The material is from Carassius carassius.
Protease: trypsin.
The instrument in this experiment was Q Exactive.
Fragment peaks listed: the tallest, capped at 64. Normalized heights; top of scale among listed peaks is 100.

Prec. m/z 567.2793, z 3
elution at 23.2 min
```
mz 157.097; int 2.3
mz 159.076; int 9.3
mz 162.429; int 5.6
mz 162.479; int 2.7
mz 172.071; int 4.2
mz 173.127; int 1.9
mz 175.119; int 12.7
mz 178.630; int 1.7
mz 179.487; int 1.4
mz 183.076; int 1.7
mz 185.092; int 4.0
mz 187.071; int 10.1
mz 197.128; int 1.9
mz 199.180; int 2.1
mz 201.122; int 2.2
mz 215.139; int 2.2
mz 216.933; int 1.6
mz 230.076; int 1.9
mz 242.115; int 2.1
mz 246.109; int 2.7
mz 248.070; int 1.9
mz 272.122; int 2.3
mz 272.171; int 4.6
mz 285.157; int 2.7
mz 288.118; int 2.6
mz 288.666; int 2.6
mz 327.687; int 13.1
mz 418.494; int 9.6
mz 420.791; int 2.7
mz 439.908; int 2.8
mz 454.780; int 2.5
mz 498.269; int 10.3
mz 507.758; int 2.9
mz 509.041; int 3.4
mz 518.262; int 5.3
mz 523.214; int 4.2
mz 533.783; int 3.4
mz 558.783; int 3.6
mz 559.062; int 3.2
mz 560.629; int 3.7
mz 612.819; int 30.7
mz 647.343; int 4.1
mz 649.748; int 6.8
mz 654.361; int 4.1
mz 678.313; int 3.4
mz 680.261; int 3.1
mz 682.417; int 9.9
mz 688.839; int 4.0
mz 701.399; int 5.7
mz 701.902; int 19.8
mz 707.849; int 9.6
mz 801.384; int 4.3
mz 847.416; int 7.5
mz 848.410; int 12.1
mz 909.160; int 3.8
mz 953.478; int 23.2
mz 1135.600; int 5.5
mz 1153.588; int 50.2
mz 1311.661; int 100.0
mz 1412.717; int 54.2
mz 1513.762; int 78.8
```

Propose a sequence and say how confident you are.
GETTSASLPSDRPPER
Match confidence: 0.99
Other candidates: none in contention

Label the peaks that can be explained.
175.119 y1; 498.269 y4; 654.361 y5; 327.687 y5++; 953.478 y8; 533.783 y9++; 1153.588 y10; 612.819 y11++; 1311.661 y12; 1412.717 y13; 1513.762 y14; 187.071 b2; 288.118 b3; 1135.600 y10-H2O; 159.076 a2; 157.097 PS-CO internal; 173.127 SL-CO internal; 185.092 PS internal; 201.122 SL internal; 246.109 SAS internal